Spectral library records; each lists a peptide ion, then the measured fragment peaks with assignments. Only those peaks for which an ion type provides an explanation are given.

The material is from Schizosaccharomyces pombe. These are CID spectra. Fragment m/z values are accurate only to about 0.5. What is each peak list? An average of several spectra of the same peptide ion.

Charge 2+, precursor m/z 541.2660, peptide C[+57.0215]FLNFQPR
- [272.2 3059] = y2
- [280.2 2208] = a2
- [308.2 1597] = b2
- [400.3 2361] = y3
- [421.2 3042] = b3
- [422.3 626] = b3 isotope
- [532.1 10000] = precursor-H2O++
- [661.4 4607] = y5
- [662.3 1093] = y5 isotope
- [665.4 1500] = b5-NH3
- [682.4 950] = b5
- [774.4 5469] = y6
- [775.4 1641] = y6 isotope
- [793.4 1407] = b6-NH3
- [810.4 1003] = b6
Match probability: 98%

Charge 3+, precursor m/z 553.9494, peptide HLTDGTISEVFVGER
- [304.2 1645] = y2
- [361.1 6392] = y3
- [413.2 810] = b8++
- [460.3 3058] = y4
- [461.8 1289] = y8++
- [468.9 2248] = b9-H2O++
- [477.7 735] = b9++
- [518.3 1695] = y9++ or b10-H2O++
- [527.2 5988] = b10++
- [591.9 957] = b11-H2O++
- [600.7 3957] = b11++
- [607.4 5811] = y5
- [608.4 1345] = y5 isotope
- [650.3 10000] = b12++
- [670.0 1574] = b13-H2O++
- [679.1 3060] = b13++
- [706.4 2389] = y6
- [734.3 778] = b14-H2O++
- [738.4 1490] = b7
- [743.3 1494] = b14++
- [922.5 824] = y8
- [954.4 1357] = b9
Match probability: 99%

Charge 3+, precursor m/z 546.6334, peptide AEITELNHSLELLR
- [201.1 749] = b2
- [401.3 330] = y3
- [530.4 965] = y4
- [531.6 391] = y4 isotope
- [554.9 232] = b10++
- [612.7 903] = y10++
- [657.5 304] = b6
- [662.9 4578] = y11++
- [719.6 10000] = y12++
Match probability: 99%

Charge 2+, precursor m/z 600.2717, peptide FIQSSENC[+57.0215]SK
- [233.2 2600] = a2
- [261.3 1738] = b2
- [394.1 725] = y3
- [470.3 4514] = y8++
- [508.2 2646] = y4
- [545.3 1050] = b5-H2O
- [591.1 6167] = precursor-H2O++
- [637.3 2927] = y5
- [674.4 820] = b6-H2O
- [724.4 3191] = y6
- [811.3 10000] = y7
- [812.2 3633] = y7 isotope
- [939.4 6714] = y8
- [940.4 2084] = y8 isotope
Match probability: 99%